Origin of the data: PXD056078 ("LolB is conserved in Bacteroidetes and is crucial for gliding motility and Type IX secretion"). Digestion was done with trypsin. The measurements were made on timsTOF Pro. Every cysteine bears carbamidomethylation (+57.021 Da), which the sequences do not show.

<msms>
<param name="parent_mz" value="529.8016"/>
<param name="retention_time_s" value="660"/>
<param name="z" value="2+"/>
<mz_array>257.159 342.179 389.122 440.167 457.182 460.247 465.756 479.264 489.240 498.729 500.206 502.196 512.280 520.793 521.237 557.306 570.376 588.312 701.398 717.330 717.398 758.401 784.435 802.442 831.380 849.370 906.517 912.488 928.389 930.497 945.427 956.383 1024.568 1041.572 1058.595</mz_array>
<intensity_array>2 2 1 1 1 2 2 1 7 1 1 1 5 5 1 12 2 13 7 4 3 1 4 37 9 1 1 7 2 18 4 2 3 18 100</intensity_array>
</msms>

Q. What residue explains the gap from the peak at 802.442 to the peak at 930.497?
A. Gap 128.055: glutamine (Q), residue mass 128.059.

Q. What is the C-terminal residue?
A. Arginine, symbol R.

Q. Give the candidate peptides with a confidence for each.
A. KQTLVNAER [0.99]

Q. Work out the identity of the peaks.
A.
mz,ion
489.240,y4
588.312,y5
701.398,y6
802.442,y7
930.497,y8
465.756,y8²⁺
257.159,b2
784.435,y7-H2O
912.488,y8-H2O
520.793,parent-H2O²⁺
1058.595,parent
Likely interfering peptide: LNNCPTSPR (2+), giving b3 342.179, y5 557.306, y6 717.330, y7 831.380, y8 945.427